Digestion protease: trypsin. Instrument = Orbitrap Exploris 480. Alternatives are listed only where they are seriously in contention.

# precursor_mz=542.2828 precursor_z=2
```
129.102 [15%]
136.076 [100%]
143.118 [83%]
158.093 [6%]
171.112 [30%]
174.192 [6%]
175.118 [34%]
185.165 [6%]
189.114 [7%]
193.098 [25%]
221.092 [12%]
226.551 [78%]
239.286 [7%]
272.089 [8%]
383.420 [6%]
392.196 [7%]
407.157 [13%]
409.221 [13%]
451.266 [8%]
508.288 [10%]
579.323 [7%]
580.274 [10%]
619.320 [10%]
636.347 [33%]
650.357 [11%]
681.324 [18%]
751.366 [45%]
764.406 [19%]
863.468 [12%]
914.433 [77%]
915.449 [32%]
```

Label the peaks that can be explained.
136.08 is imm(Y); 158.09 is y1-NH3; 175.12 is y1; 193.10 is a2; 221.09 is b2; 451.27 is y3; 579.32 is y4; 650.36 is y5; 764.41 is y6; 863.47 is y7

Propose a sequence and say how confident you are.
GYVNAQYIR, probability 0.99
Probably mixed in: AVYDQVYAR, 2+, precursor 542.77. Ions: 171.11 is b2; 409.22 is y3; 508.29 is y4; 636.35 is y5; 751.37 is y6; 914.43 is y7